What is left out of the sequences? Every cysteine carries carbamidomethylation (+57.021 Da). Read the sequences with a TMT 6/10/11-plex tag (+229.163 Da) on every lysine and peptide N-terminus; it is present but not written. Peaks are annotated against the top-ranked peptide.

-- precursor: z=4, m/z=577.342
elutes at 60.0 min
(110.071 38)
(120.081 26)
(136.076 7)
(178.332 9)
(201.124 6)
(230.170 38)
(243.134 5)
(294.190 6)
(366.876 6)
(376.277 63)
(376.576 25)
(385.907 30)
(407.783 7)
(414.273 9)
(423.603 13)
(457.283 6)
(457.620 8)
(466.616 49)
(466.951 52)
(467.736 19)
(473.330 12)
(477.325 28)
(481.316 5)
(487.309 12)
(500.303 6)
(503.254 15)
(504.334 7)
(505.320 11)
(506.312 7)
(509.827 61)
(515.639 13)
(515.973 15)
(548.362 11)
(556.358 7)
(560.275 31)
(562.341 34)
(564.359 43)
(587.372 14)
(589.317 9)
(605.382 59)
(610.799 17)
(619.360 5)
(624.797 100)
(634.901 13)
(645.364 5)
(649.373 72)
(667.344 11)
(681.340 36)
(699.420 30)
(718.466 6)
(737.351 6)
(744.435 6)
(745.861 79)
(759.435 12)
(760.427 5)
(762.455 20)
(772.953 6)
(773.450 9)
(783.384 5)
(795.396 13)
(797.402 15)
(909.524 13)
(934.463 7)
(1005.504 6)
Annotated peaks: 110.071 Imm-H, 120.081 Imm-F, 230.170 cleaved tag, 376.277 y1, 385.907 b6 3+, 407.783 b3 2+, 423.603 b7 3+, 466.616 b8 3+, 466.951 b8 3+ 13C, 481.316 b4 2+, 487.309 y2-H2O, 505.320 y2, 509.827 b5 2+, 515.639 b9 3+, 515.973 b9 3+ 13C, 562.341 y3, 634.901 b7 2+, 649.373 y4, 699.420 b8 2+, 762.455 y5, 772.953 b9 2+, 773.450 b9 2+ 13C, 909.524 y6
Proposed sequence: KQVFGHLEFLSGEK - firm, 99%
Modified residues: only the fixed ones; Molecular formula: C99[13C]12H175N22[15N]3O27; Explained intensity: 48%; Backbone bonds with an ion: 11 of 13

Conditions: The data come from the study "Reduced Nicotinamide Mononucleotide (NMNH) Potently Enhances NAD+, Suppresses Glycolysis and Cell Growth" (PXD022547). Sampled organism(s): Homo sapiens. Conditions of this sample: material: cultured cells. The peptides come from proteins digested with trypsin. The mass spectrometer used was Orbitrap Fusion Lumos, with HCD as the fragmentation method.